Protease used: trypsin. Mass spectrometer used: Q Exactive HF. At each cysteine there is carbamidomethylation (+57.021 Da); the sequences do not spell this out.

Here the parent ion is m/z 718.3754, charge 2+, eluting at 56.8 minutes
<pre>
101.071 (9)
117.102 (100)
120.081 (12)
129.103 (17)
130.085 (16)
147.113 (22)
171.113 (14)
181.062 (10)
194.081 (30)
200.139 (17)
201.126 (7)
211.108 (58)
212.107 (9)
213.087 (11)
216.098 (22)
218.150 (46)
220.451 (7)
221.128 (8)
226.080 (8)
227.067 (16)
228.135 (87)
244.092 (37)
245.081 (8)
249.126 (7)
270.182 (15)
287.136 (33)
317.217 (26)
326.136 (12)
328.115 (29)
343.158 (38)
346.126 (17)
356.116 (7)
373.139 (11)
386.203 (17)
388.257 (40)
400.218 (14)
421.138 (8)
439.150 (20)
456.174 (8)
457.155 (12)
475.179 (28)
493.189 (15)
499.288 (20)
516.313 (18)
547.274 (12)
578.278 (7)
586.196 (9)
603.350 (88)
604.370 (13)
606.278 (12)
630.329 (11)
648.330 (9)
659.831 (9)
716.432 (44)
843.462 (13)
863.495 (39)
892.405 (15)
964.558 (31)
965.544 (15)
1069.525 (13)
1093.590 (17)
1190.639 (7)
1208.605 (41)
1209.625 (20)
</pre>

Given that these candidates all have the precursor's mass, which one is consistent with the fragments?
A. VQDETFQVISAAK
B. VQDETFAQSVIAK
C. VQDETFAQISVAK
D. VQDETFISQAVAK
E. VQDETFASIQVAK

Answer: D (VQDETFISQAVAK). Count of matched b and y ions: 9 for A, 9 for B, 10 for C, 13 for D and 10 for E.

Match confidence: confident, 99%
Identified fragments: 101.071 (imm Q); 120.081 (imm F); 129.103 (y1-H2O); 130.085 (y1-NH3); 147.113 (y1); 171.113 (int AV); 200.139 (a2); 201.126 (y2-NH3); 211.108 (b2-NH3); 216.098 (int SQ); 218.150 (y2); 221.128 (int TF-CO); 228.135 (b2); 244.092 (int QD); 249.126 (int TF); 287.136 (int SQA); 317.217 (y3); 326.136 (b3-NH3); 328.115 (int DET-H2O); 343.158 (b3); 346.126 (int DET); 386.203 (int SQAV); 388.257 (y4); 400.218 (int ISQA); 499.288 (y5-NH3); 516.313 (y5); 603.350 (y6); 659.831 (y12-H2O²⁺); 716.432 (y7); 863.495 (y8); 964.558 (y9); 1093.590 (y10); 1208.605 (y11)